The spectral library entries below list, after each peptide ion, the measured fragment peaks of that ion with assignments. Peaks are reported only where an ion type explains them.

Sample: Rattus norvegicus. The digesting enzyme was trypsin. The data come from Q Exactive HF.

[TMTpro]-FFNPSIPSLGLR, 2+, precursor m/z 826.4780
120.081 100 imm. F
175.119 47 y1
305.214 63 intact tag
424.288 24 a1
452.283 54 b1
599.352 23 b2
625.367 25 y6-NH3
642.394 53 y6
713.395 60 b3
897.478 29 b5
939.563 49 y9
940.565 50 y9 M+1
1010.565 26 b6
1200.674 69 y11
Probability correct: 99%

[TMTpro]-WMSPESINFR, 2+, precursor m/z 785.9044
120.081 5 imm. F
158.092 2 y1-NH3
175.119 10 y1
296.124 2 internal-SPE-H2O
305.161 3 y2-NH3
305.214 8 intact tag
314.136 3 internal-SPE
322.187 3 y2
419.204 5 y3-NH3
436.230 2 y3
463.299 8 a1
491.294 12 b1
541.262 2 internal-PESIN
549.314 2 y4
622.334 9 b2
636.346 17 y5
681.372 2 a3
691.356 3 b3-H2O
709.366 14 b3
776.898 2 parent-H2O(2+)
845.414 4 y7-NH3
862.441 15 y7
932.450 2 y8-NH3
935.462 6 b5
949.473 14 y8
1004.483 4 b6-H2O
1022.493 7 b6
1080.515 21 y9
1135.580 2 b7
1249.625 2 b8
1570.800 100 parent
Probability correct: 99%

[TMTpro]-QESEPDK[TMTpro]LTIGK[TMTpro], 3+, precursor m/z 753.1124
305.214 6 intact tag
433.273 3 b1
451.320 9 y1
508.341 8 y2
562.315 3 b2
621.425 4 y3
649.347 2 b3
722.474 6 y4
778.390 8 b4
835.558 2 y5
990.469 6 b6
1267.861 6 y6
1422.771 4 b7
1479.939 8 y8
1507.865 2 a8
1535.860 6 b8
1618.892 2 b9-H2O
1636.906 5 b9
1696.014 2 y10
1749.990 2 b10
1807.021 2 b11
1825.050 2 y11
2257.331 100 parent
Probability correct: 99%

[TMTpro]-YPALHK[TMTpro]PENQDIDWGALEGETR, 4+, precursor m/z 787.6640
110.071 42 imm. H
159.092 11 imm. W
175.119 5 y1
276.166 15 y2
305.214 20 intact tag
341.145 4 internal-PEN
462.230 18 y4
468.277 32 b1
570.368 6 internal-HK[TMTpro]
584.232 16 internal-PENQD
591.273 17 y5
636.367 29 b3
704.357 21 y6
721.457 6 a4
749.452 50 b4
775.394 19 y7
832.415 70 y8
851.542 11 internal-PALHK[TMTpro]
858.515 5 a5
886.510 25 b5
1018.495 55 y9
1133.522 46 y10
1246.606 18 y11
1290.818 18 a6
1318.813 100 b6
1361.633 12 y12
1489.692 4 y13
1544.908 8 b8
1603.732 5 y14
1658.950 11 b9
1787.009 10 b10
1829.830 27 y16
1885.012 7 b11-NH3
1902.036 64 b11
1987.126 6 a12
2015.122 12 b12
2112.121 8 b13-H2O
2130.147 64 b13
2262.134 12 y17
2288.232 6 a14
2316.225 4 b14
2373.247 17 b15
2399.192 6 y18
2444.284 5 b16
2680.359 8 y21
Probability correct: 99%

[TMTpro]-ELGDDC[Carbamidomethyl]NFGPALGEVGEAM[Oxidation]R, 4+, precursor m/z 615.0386
120.081 73 imm. F
141.102 16 internal-PA-CO
155.081 20 internal-GP
158.092 8 y1-NH3
159.076 10 internal-GE-CO
169.097 18 internal-PA
173.056 7 internal-GD
175.119 29 y1
187.071 19 internal-GE
226.119 20 internal-GPA
258.109 6 internal-GEA
275.081 7 internal-C[Carbamidomethyl]N
286.140 6 internal-LGD
288.082 7 internal-GDD
305.214 18 intact tag
329.193 19 y3-CH4SO
393.192 12 y3
406.262 9 a1
434.257 76 b1
458.236 12 y4-CH4SO
515.257 100 y5-CH4SO
522.234 8 y4
529.330 9 b2-H2O
547.340 52 b2
579.255 60 y5
586.352 8 b3-H2O
604.363 29 b3
678.324 16 y6
719.390 48 b4
743.368 10 y7-CH4SO
800.390 51 y8-CH4SO
834.416 57 b5
864.388 19 y8
913.474 17 y9-CH4SO
966.449 7 a6
984.512 9 y10-CH4SO
994.447 17 b6
1090.474 9 b7-H2O
1108.490 31 b7
1237.546 8 b8-H2O
1255.558 23 b8
1295.554 16 b9-NH3
Probability correct: 99%